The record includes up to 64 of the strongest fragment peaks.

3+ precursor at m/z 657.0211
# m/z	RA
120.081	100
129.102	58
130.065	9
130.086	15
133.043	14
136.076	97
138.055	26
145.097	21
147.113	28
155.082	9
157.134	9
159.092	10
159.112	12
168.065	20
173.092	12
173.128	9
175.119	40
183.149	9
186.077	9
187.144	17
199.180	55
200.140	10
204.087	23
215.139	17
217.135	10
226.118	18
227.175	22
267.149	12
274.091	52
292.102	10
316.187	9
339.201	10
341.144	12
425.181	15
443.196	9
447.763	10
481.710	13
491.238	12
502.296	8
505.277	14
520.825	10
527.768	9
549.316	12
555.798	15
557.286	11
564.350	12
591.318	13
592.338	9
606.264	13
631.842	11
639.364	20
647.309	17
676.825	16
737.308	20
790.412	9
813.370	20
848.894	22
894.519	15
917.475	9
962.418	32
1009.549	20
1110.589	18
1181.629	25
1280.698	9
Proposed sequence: IIYGNQVATN(deam)GVVHVIDR
Certainty: 0.99
Modifications: deamidation on N10
Molecular formula: C87H141N25O27
Calculated mass: 1968.0429 Da
Matched intensity: 33%
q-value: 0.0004
Taxon: Dicentrarchus labrax
Order taken from the database: G4-Q6, G11-V13, V15-D17
Peak annotations:
imm Y: 136.076
y1: 175.119
a2: 199.180
b2: 227.175
y8++: 447.763
y4: 502.296
y9++: 505.277
y10++: 555.798
y11++: 591.318
y12-H2O++: 631.842
y5: 639.364
y15++: 790.412
y8: 894.519
y9: 1009.549
y10: 1110.589
y11: 1181.629
y12: 1280.698

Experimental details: This sample is of Dicentrarchus labrax origin. Experimental condition: material: blood serum. The digesting enzyme was trypsin. What were the spectra measured on? Orbitrap Exploris 480.